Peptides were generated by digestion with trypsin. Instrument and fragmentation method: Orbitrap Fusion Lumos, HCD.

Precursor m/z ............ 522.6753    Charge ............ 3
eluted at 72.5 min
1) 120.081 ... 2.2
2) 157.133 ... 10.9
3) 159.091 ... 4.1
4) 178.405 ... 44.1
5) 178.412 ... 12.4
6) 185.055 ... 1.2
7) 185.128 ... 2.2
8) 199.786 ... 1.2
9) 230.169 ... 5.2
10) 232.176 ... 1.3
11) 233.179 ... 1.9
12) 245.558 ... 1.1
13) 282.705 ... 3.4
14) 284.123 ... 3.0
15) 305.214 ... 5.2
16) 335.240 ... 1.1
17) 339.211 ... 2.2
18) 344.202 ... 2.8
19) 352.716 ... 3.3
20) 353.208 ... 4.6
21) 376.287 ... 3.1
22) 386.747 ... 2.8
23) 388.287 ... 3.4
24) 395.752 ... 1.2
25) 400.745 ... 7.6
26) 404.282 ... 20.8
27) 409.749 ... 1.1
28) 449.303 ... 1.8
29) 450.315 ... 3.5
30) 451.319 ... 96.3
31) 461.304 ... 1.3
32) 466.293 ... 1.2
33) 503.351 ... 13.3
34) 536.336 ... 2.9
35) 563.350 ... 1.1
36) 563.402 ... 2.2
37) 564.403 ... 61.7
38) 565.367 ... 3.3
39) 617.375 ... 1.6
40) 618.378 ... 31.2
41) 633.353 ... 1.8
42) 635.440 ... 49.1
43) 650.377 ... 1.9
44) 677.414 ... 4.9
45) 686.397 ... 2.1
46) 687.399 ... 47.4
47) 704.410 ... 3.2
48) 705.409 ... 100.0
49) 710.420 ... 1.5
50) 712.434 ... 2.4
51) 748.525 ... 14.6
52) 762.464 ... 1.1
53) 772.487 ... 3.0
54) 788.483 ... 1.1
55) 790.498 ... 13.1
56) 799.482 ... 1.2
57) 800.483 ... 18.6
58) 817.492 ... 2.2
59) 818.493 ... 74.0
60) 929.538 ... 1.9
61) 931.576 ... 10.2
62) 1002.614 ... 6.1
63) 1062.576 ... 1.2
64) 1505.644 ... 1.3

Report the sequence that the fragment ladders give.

The precursor's neutral mass is 1565.004 Da, given m/z 522.6753 and charge 3+.

y ions read from the C-terminal end; the starting point is water plus a proton (19.018):
y1 451.319: +432.301 = K(+304.21)
y2 564.403: +113.084 = L/I
y3 635.440: +71.037 = A
y4 748.525: +113.085 = L/I
From the last y ion up to MH+: 817.49 = residues not identified by this step

b-ion series, N-terminus onward, starting at 1.007 (a proton):
b1 404.282: +403.275 = V with the terminal +304.21
b2 503.351: +99.069 = V
b3 618.378: +115.027 = D
b4 705.409: +87.031 = S
b5 818.493: +113.084 = L/I
b6 931.576: +113.083 = L/I
b7 1002.614: +71.038 = A
Remaining mass between the last b ion and MH+ - H2O: 545.39 = a gap consistent with K(+304.21) + L/I

The match is the peptide [+304.2071]-VVDSILAIK[+304.2071]. Its calculated mass is 1565.005 Da. The ladders do not distinguish L from I.

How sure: confident
Peak labels: {"LA-CO internal": 157.13, "LA internal": 185.13, "y2++": 282.71, "tag ion": 305.21, "a1": 376.29, "b1": 404.28, "y1": 451.32, "b2": 503.35, "y2": 564.40, "b3": 618.38, "y3": 635.44, "a4": 677.41, "b4-H2O": 687.40, "b4": 705.41, "y4": 748.53, "a5": 790.50, "b5-H2O": 800.48, "b5": 818.49, "b6": 931.58, "b7": 1002.61}